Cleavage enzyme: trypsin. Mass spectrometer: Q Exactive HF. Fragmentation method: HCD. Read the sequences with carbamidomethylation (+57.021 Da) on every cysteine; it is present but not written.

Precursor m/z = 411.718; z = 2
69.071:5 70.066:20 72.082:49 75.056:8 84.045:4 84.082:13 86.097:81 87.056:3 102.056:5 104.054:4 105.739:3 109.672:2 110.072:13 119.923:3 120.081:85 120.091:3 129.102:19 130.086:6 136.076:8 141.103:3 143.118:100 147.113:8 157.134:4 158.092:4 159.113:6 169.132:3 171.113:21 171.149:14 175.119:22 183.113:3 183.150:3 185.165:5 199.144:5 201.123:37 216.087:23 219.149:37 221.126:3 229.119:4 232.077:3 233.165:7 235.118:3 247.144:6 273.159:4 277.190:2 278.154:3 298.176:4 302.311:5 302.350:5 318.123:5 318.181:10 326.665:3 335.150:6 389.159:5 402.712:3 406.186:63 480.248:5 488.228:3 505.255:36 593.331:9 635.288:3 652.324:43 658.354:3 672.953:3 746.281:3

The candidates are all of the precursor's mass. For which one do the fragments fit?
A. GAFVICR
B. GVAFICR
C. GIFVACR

Candidate C. Number of matched b and y ions: 2 for A, 2 for B and 8 for C.

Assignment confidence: very high, 99%
Peak assignments:
y1: 175.119
y2: 335.150
y3: 406.186
y4: 505.255
y5: 652.324
y5 2+: 326.665
b2: 171.113
b3: 318.181
y1-NH3: 158.092
y2-NH3: 318.123
y3-NH3: 389.159
y4-NH3: 488.228
a2: 143.118
precursor-H2O 2+: 402.712
FV-CO internal: 219.149
AC internal: 232.077
FV internal: 247.144
V immonium: 72.082
L/I immonium: 86.097
F immonium: 120.081